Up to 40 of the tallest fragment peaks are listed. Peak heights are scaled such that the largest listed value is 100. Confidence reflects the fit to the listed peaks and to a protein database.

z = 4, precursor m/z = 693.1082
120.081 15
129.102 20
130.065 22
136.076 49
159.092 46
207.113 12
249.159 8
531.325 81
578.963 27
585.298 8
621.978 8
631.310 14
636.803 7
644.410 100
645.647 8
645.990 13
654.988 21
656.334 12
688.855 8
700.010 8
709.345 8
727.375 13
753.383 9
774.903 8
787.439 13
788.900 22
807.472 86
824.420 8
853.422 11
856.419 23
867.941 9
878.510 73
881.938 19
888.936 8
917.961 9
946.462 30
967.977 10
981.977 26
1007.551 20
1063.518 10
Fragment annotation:
  531.325 y5+
  644.410 y6+ +L
  807.472 y7+ +Y
  878.510 y8+ +A
  1007.551 y9+ +E
  585.298 b5+
  656.334 b6+ +A
  727.375 b7+ +A
  856.419 b8+ +E
  753.383 b13++
  788.900 b14++ +A
  881.938 b15++ +W
  946.462 b16++ +E
  631.310 b16+++
  981.977 b17++ +A
  654.988 b17+++
  1063.518 b18++ +Y
  709.345 b18+++
  688.855 p-NH3++++
  136.076 imm Y
  159.092 imm W
ID: ADRLEAAEMYRKAAWEAYLSRLGV (highly likely, 90%)
Mods: none; Formula: C123H193N35O36S; Matched intensity: 75%; Backbone bonds with an ion: 11 of 23; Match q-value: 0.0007; Source protein: Uridine 5'-monophosphate synthase (UMPS, P11172); Protein positions: 457-480; Precursor neutral mass: 2768.404 Da

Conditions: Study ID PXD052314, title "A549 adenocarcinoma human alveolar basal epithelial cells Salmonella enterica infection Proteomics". Organisms in this study: Escherichia coli and Homo sapiens. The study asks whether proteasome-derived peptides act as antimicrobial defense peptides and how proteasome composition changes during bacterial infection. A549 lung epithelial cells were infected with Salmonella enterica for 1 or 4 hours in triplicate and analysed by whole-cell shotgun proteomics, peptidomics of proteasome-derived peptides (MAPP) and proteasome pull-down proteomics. Sample details: strain: A549; material: cells. Measurement was carried out with no protease digestion. Acquired on Orbitrap Exploris 480 with HCD.